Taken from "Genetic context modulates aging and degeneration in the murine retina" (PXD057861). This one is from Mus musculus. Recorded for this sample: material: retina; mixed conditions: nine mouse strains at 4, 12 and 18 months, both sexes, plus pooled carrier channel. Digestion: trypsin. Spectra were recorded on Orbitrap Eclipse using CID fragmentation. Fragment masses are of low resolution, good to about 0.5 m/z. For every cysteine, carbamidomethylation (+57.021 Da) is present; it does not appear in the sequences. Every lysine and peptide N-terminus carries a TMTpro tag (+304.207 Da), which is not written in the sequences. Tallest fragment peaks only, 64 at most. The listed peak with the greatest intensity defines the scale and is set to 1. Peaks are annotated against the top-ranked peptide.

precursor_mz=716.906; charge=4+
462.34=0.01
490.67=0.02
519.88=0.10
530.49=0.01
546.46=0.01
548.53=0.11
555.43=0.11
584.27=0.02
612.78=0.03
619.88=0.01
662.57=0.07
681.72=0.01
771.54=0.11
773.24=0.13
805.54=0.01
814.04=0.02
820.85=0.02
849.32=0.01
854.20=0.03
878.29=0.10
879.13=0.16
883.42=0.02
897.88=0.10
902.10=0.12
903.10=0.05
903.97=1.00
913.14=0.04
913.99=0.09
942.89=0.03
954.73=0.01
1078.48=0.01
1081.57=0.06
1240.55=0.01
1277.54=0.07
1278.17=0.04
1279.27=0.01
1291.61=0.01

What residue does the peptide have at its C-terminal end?
It is lysine (K).

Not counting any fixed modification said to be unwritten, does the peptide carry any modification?
No, there is none to report.

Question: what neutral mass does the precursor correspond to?
The calculation (m/z − 1.00728) × 4 returns 2863.595 Da.

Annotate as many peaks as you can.
548.53 [y2 +PK], 555.43 [y4(2+) +EK], 612.78 [y5(2+) +D], 662.57 [y6(2+) +V], 913.99 [y11(2+)], 519.88 [b4(2+)], 584.27 [b5(2+) +E], 771.54 [b9(2+)], 878.29 [b11(2+) +VD], 942.89 [b12(2+) +E], 773.24 [b13(3+) +K]

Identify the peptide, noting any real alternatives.
1) GKEDEASTDVDEKPK, probability 99%

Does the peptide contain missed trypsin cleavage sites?
Missed cleavages: 1; C-terminal to K2.

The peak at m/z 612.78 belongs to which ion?
m/z 612.78 = y5(2+); the last 5 residues (DEKPK), charge 2+.

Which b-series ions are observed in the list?
b4, b5, b9, b11, b12 and b13.